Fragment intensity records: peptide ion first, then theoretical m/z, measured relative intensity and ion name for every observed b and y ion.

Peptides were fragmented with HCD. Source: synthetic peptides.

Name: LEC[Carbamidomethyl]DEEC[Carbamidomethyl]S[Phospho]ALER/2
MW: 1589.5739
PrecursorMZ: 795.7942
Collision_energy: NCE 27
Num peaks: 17
175.119 32 y(1)
243.134 71 b(2)
304.162 41 y(2)
403.165 41 b(3)
417.246 24 y(3)
488.283 20 y(4)
518.192 22 b(4)
647.234 17 b(5)
655.281 30 y(5)
674.731 100 y(10)++
739.252 16 y(11)++
776.277 19 b(6)
815.312 40 y(6)
944.354 28 y(7)
1073.397 27 y(8)
1188.424 48 y(9)
1348.454 47 y(10)

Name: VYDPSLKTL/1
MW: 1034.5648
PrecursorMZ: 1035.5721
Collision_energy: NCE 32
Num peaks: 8
361.245 46 y(3)
378.166 20 b(3)
474.329 14 y(4)
562.251 16 b(5)
658.413 100 y(6)
675.335 43 b(6)
803.430 14 b(7)
904.477 31 b(8)

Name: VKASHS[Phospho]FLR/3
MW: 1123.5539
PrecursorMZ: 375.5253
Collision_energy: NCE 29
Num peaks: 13
175.119 90 y(1)
228.171 6 b(2)
262.153 8 b(5)++
288.203 32 y(2)
370.168 100 y(5)++
413.684 60 y(6)++
435.271 58 y(3)
449.203 80 y(7)++
513.250 26 y(8)++
523.299 30 b(5)
602.270 27 y(4)
826.361 10 y(6)
897.398 7 y(7)

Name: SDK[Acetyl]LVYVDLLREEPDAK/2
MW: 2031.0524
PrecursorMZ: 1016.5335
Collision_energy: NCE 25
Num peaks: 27
147.113 9 y(1)
218.150 72 y(2)
373.172 66 b(3)
430.230 85 y(4)
486.256 67 b(4)
559.272 14 y(5)
585.324 53 b(5)
688.315 5 y(6)
724.375 5 y(12)++
748.388 25 b(6)
773.909 16 y(13)++
830.451 21 y(14)++
844.416 18 y(7)
847.456 15 b(7)
915.504 100 y(15)++
957.500 17 y(8)
962.483 15 b(8)
1070.584 35 y(9)
1185.611 48 y(10)
1284.679 49 y(11)
1447.743 83 y(12)
1473.795 14 b(12)
1546.811 36 y(13)
1602.837 60 b(13)
1659.895 6 y(14)
1814.917 34 b(15)
1885.954 6 b(16)

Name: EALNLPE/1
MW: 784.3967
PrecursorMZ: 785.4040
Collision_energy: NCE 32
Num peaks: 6
201.087 26 b(2)
245.113 100 y(2)
314.171 38 b(3)
358.197 16 y(3)
428.214 77 b(4)
541.298 43 b(5)

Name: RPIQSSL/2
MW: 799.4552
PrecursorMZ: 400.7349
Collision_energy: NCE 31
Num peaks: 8
132.102 100 y(1)
219.134 48 y(2)
248.156 21 b(4)++
254.161 58 b(2)
367.245 79 b(3)
495.304 85 b(4)
582.336 64 b(5)
669.368 73 b(6)

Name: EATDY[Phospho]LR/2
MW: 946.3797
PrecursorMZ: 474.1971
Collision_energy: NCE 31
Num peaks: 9
175.119 27 y(1)
201.087 11 b(2)
288.203 34 y(2)
323.633 3 y(4)++
374.157 28 y(5)++
531.233 73 y(3)
646.260 100 y(4)
747.307 68 y(5)
818.344 7 y(6)

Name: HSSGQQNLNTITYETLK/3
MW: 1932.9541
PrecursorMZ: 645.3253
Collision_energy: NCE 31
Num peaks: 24
147.113 24 y(1)
225.098 20 b(2)
249.109 9 b(5)++
260.197 10 y(2)
312.130 3 b(3)
313.138 3 b(6)++
361.245 17 y(3)
369.152 16 b(4)
370.160 31 b(7)++
426.702 17 b(8)++
490.287 13 y(4)
497.210 40 b(5)
534.247 23 b(10)++
625.269 36 b(6)
653.350 25 y(5)
739.312 66 b(7)
754.398 100 y(6)
852.396 22 b(8)
867.482 32 y(7)
966.439 12 b(9)
968.530 28 y(8)
1067.486 4 b(10)
1082.573 42 y(9)
1195.657 3 y(10)

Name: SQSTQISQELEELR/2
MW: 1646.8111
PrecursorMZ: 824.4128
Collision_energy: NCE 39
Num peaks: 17
175.119 41 y(1)
216.098 96 b(2)
288.203 47 y(2)
303.130 18 b(3)
404.178 5 b(4)
417.246 25 y(3)
532.236 3 b(5)
546.288 14 y(4)
645.320 1 b(6)
659.372 30 y(5)
788.415 16 y(6)
916.473 17 y(7)
1003.505 100 y(8)
1116.589 44 y(9)
1244.648 18 y(10)
1345.696 11 y(11)
1432.728 21 y(12)

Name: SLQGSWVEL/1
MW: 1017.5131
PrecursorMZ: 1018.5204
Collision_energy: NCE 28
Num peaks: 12
201.123 20 b(2)
261.145 24 y(2)
329.182 39 b(3)
360.213 22 y(3)
386.203 49 b(4)
473.235 63 b(5)
546.292 44 y(4)
659.315 100 b(6)
690.346 10 y(6)
758.383 93 b(7)
818.404 39 y(7)
887.426 54 b(8)

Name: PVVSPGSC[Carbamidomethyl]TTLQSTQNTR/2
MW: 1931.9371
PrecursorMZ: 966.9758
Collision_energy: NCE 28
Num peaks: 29
175.119 5 y(1)
197.128 66 b(2)
276.167 5 y(2)
296.197 45 b(3)
383.229 60 b(4)
390.210 7 y(3)
480.282 3 b(5)
518.268 7 y(4)
537.303 2 b(6)
619.316 9 y(5)
624.335 3 b(7)
706.348 28 y(6)
775.865 100 y(14)++
784.366 3 b(8)
819.381 56 y(15)++
834.406 22 y(7)
868.915 10 y(16)++
885.413 3 b(9)
947.490 13 y(8)
986.461 3 b(10)
1048.538 10 y(9)
1099.545 3 b(11)
1149.586 10 y(10)
1227.604 3 b(12)
1309.616 8 y(11)
1396.649 6 y(12)
1453.670 6 y(13)
1550.723 36 y(14)
1637.755 12 y(15)

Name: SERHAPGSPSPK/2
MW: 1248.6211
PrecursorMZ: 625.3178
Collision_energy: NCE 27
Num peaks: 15
147.113 6 y(1)
244.166 100 y(2)
331.198 6 y(3)
373.183 24 b(3)
428.250 33 y(4)
503.739 11 b(10)++
517.281 60 y(10)++
552.265 7 b(11)++
572.304 6 y(6)
581.279 65 b(5)
669.357 71 y(7)
740.394 8 y(8)
822.385 46 b(8)
877.453 28 y(9)
1006.470 68 b(10)

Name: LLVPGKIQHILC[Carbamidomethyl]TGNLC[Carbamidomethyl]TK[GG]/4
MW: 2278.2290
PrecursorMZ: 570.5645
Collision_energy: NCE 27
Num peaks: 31
181.605 1 y(2)++
227.175 100 b(2)
261.156 41 y(1)
261.621 5 y(3)++
318.163 5 y(4)++
326.244 21 b(3)
362.203 53 y(2)
493.811 7 b(9)++
522.234 31 y(3)
548.980 3 b(15)+++
550.353 3 b(10)++
586.675 3 b(16)+++
606.895 3 b(11)++
635.318 12 y(4)
652.005 19 y(16)+++
685.028 10 y(17)+++
686.910 5 b(12)++
722.722 3 y(18)+++
737.434 3 b(13)++
749.361 6 y(5)
765.945 9 b(14)++
806.383 9 y(6)
822.966 52 b(15)++
879.508 10 b(16)++
907.430 2 y(7)
977.503 3 y(16)++
986.615 3 b(9)
1067.461 2 y(8)
1099.699 2 b(10)
1180.545 2 y(9)
1212.783 1 b(11)